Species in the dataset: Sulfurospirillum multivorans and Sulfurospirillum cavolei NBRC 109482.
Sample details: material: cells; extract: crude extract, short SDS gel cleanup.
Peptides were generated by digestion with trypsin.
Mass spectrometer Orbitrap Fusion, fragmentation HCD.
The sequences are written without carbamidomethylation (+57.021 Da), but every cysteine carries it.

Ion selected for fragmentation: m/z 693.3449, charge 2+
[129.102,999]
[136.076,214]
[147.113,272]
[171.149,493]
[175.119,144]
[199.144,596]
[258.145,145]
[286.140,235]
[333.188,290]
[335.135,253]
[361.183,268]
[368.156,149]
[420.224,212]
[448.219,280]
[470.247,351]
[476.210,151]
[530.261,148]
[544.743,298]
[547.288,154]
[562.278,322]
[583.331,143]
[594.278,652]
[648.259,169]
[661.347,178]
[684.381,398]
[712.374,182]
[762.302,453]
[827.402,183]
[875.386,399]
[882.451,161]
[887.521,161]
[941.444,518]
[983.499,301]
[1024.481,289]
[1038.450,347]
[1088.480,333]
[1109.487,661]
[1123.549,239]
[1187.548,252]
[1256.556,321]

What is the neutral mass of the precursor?
Mass (neutral) 1384.675 Da, computed as (m/z − 1.00728) × 2.

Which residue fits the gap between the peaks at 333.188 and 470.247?
The spacing comes out at 137.059. That corresponds to histidine (H), residue mass 137.059.

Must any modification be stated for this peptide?
Yes, report oxidation on M4.

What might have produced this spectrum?
VVVM(+15.99)NDEIHSAR 0.99

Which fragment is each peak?
171.15 a2, 175.12 y1, 199.14 b2, 333.19 y3, 470.25 y4, 544.74 y9^2+, 562.28 y10-CH4SO^2+, 583.33 y5, 594.28 y10^2+, 661.35 precursor-CH4SO^2+, 712.37 y6, 827.40 y7, 941.44 y8, 1024.48 y9-CH4SO, 1088.48 y9, 1123.55 y10-CH4SO, 1187.55 y10

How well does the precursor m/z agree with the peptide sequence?
The m/z calculates to 693.3457, so the error is -1.2 ppm.

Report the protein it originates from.
L-asparagine amidohydrolase (ansB, A0A2D3WDS0, Sulfurospirillum cavolei), residues 169 to 180 (other genes whose proteins hold it: 1).

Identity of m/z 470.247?
For m/z 470.247, the assignment is y4: the last 4 residues (HSAR), charge 1+.

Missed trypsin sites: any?
No site was missed.